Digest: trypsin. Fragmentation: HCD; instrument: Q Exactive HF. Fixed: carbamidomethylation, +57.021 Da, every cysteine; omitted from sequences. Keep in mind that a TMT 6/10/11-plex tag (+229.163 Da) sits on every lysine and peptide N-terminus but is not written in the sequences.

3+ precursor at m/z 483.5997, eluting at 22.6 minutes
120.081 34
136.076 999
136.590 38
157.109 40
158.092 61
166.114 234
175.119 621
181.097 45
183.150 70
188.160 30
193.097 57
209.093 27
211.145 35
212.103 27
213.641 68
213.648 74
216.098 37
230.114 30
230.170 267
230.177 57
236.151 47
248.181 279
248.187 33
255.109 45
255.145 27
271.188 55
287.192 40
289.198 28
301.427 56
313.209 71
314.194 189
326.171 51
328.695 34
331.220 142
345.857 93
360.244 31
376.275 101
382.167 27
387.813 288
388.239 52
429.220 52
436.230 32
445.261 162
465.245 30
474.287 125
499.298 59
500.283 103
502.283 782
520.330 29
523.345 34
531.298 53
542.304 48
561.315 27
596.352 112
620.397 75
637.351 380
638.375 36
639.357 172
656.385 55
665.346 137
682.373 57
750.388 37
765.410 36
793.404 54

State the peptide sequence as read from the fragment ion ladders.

Precursor: m/z 483.5997; charge: 3+; neutral mass: 1447.777 Da.

The y ladder begins at 19.018 (water plus a proton) and is read from the C-terminus:
y1 175.119: +156.101 = R
y2 331.220: +156.101 = R
y ion 656.385: +325.165 = a gap of unknown composition
End of the y ladder to MH+: 792.40 = a gap of unknown composition

b ladder as read from the N-terminus, with a proton (1.007) as the base:
b1 287.192: +286.185 = G with the terminal +229.16
b2 388.239: +101.047 = T
b3 445.261: +57.022 = G
b4 502.283: +57.022 = G
b5 665.346: +163.063 = Y
b6 793.404: +128.058 = Q

What the steps support is GTGGYQ[325.165 Da]RR; they leave the rest open.

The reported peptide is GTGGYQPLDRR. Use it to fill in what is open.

Gap 325.165 -> PLD (325.164)
Calculated mass 1447.773 Da; observed 1447.777 Da.

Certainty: near certain, 99%
Assignments: imm. Y (136.076) | y1-H2O (157.109) | y1-NH3 (158.092) | y2^2+ (166.114) | y1 (175.119) | int. PL-CO (183.150) | int. PL (211.145) | int. TGG (216.098) | tag ion (230.170) | b1 (287.192) | y2-H2O (313.209) | y2-NH3 (314.194) | int. PLD (326.171) | y5^2+ (328.695) | y2 (331.220) | a2 (360.244) | b2 (388.239) | y3-NH3 (429.220) | b3 (445.261) | a4 (474.287) | b4 (502.283) | y4-NH3 (542.304) | a5 (637.351) | y5-H2O (638.375) | y5-NH3 (639.357) | y5 (656.385) | b5 (665.346) | a6 (765.410) | b6 (793.404)